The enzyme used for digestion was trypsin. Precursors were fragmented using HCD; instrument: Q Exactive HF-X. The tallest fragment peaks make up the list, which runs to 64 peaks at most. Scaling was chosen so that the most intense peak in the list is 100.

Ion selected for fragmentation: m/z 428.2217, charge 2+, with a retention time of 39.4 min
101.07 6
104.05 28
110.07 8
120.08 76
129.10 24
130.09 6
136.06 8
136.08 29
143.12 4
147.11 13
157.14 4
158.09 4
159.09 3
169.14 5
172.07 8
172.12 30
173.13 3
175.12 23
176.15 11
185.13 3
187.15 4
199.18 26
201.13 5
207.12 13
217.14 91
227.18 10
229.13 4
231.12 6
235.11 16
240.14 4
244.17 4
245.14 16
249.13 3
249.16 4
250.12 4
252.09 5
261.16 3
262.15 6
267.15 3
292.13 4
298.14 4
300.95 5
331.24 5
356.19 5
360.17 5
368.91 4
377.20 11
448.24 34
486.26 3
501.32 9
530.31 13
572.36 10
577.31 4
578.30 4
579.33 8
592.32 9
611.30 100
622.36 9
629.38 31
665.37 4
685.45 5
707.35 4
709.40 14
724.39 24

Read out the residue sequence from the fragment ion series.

Precursor m/z = 428.2217, charge = 2+, neutral mass = 854.429 Da.

Starting from water plus a proton (19.018), the y series reads from the C-terminus:
y1 175.12: +156.10 = R
y3 377.20: +202.08 = possibly A + M, or C + V, or T + T (order not shown)
y4 448.24: +71.04 = A
y5 611.30: +163.06 = Y
y6 724.39: +113.09 = L/I
Going from the last y ion to the whole peptide (MH+): 131.05 = M

Result: MLYA<gap 202.08>R, incomplete where a mass is shown. Each L may be isoleucine.

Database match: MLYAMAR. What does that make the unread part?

- MA: calculated 202.078, observed 202.08
Whole peptide: calculated 854.414 Da, measured 854.429.

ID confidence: 99%
Interpreted peaks:
m/z 611.30: y5
m/z 217.14: a2
m/z 448.24: y4
m/z 136.08: immonium Y
m/z 104.05: immonium M
m/z 724.39: y6
m/z 175.12: y1
m/z 235.11: YA internal
m/z 245.14: b2
m/z 207.12: YA-CO internal
m/z 377.20: y3
m/z 360.17: y3-NH3
m/z 158.09: y1-NH3
m/z 229.13: y2-NH3